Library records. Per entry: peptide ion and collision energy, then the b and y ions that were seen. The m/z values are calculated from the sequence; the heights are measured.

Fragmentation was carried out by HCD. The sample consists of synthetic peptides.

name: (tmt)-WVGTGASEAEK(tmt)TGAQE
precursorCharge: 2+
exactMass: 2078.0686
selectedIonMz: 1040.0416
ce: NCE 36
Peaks
148.060 | 10 y1
276.119 | 20 y2
416.250 | 1000 b1
505.225 | 20 y5
515.318 | 480 b2
572.339 | 180 b3
673.387 | 120 b4
730.409 | 110 b5
787.933 | 190 b11²⁺
801.446 | 100 b6
838.456 | 120 b12²⁺
862.483 | 190 y6
866.967 | 130 b13²⁺
888.478 | 180 b7
902.486 | 140 b14²⁺
966.515 | 110 b15²⁺
991.526 | 70 y7
1017.520 | 120 b8
1062.563 | 110 y8
1088.557 | 50 b9
1191.605 | 30 y9
1217.600 | 60 b10
1278.637 | 50 y10
1349.675 | 20 y11
1406.696 | 40 y12
1564.765 | 40 y14
1663.834 | 20 y15

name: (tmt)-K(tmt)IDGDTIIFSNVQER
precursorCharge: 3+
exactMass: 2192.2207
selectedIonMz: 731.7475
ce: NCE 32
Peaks
175.119 | 190 y1
294.218 | 80 b1²⁺
304.162 | 30 y2
350.760 | 70 b2²⁺
408.273 | 930 b3²⁺
432.220 | 50 y3
436.784 | 40 b4²⁺
440.220 | 10 y7²⁺
494.297 | 1000 b5²⁺
544.821 | 590 b6²⁺
601.363 | 740 b7²⁺
645.331 | 80 y5
657.905 | 540 b8²⁺
774.956 | 70 b10²⁺
815.539 | 20 b3
831.977 | 80 b11²⁺
879.432 | 410 y7
945.540 | 10 b13²⁺
987.588 | 40 b5
992.516 | 260 y8
1010.062 | 50 b14²⁺
1088.635 | 40 b6
1105.600 | 60 y9
1201.719 | 40 b7
1206.648 | 150 y10
1314.803 | 20 b8
1378.696 | 130 y12
1493.723 | 20 y13
1606.807 | 10 y14

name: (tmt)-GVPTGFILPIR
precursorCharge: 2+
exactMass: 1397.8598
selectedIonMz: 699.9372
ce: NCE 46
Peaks
175.119 | 560 y1
287.192 | 1000 b1
288.203 | 70 y2
385.256 | 250 y3
386.260 | 650 b2
483.313 | 10 b3
498.340 | 90 y4
584.361 | 70 b4
641.382 | 440 b5
758.492 | 20 y6
788.450 | 400 b6
815.514 | 60 y7
901.534 | 90 b7
916.561 | 50 y8
1013.614 | 180 y9
1014.619 | 90 b8
1112.683 | 20 y10

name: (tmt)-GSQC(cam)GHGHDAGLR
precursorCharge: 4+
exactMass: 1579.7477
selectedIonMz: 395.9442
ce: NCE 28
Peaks
175.119 | 280 y1
345.224 | 1000 y3
350.829 | 130 b8³⁺
363.188 | 320 y7²⁺
374.224 | 740 b2
389.172 | 700 b9³⁺
412.851 | 140 b10³⁺
416.262 | 680 y4
431.718 | 450 y8²⁺
460.228 | 740 y9²⁺
502.282 | 270 b3
525.740 | 230 b8²⁺
540.244 | 430 y10²⁺
583.254 | 110 b9²⁺
668.347 | 130 y6
725.369 | 340 y7

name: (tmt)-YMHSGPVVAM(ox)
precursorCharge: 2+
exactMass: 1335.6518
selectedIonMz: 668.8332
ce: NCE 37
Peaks
166.053 | 340 y1
237.090 | 250 y2
336.159 | 30 y3
393.234 | 200 b1
403.197 | 820 b5²⁺
451.723 | 1000 b6²⁺
501.257 | 540 b7²⁺
524.274 | 510 b2
550.792 | 100 b8²⁺
586.310 | 30 b9²⁺
661.333 | 500 b3
748.365 | 320 b4
805.386 | 560 b5
902.439 | 60 b6
1001.508 | 140 b7
1100.576 | 40 b8
1171.613 | 10 b9

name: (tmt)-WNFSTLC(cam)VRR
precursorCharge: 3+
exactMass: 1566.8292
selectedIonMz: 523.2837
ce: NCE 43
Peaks
166.114 | 10 y2²⁺
175.119 | 730 y1
215.648 | 40 y3²⁺
295.663 | 50 y4²⁺
331.220 | 20 y2
352.205 | 40 y5²⁺
402.729 | 30 y6²⁺
416.250 | 250 b1
430.288 | 30 y3
446.245 | 40 y7²⁺
519.779 | 40 y8²⁺
530.292 | 1000 b2
576.801 | 90 y9²⁺
590.319 | 80 y4
677.361 | 230 b3
697.366 | 30 b9²⁺
703.403 | 40 y5
764.393 | 140 b4
804.451 | 30 y6
865.441 | 90 b5
891.483 | 40 y7
978.525 | 40 b6
1038.551 | 20 y8
1152.594 | 10 y9

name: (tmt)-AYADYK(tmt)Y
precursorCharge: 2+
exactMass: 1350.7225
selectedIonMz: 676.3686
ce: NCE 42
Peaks
301.207 | 640 b1
464.271 | 400 b2
535.308 | 260 b3
539.339 | 290 y2
650.335 | 1000 b4
702.402 | 470 y3
813.398 | 190 b5
817.429 | 150 y4
888.466 | 110 y5
1051.530 | 80 y6

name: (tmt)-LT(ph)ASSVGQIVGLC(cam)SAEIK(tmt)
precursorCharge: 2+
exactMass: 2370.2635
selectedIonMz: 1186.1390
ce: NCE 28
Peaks
343.254 | 270 b1
376.276 | 1000 y1
489.360 | 410 y2
524.268 | 560 b2
595.305 | 270 b3
618.402 | 190 y3
682.337 | 310 b4
689.440 | 130 y4
776.472 | 220 y5
868.438 | 100 b6
936.502 | 520 y6
1049.586 | 190 y7
1053.518 | 240 b8
1106.608 | 910 y8
1166.602 | 250 b9
1205.676 | 600 y9
1265.670 | 390 b10
1318.760 | 220 y10
1435.776 | 120 b12
1446.819 | 130 y11
1503.840 | 580 y12
1689.941 | 230 y14
1776.973 | 280 y15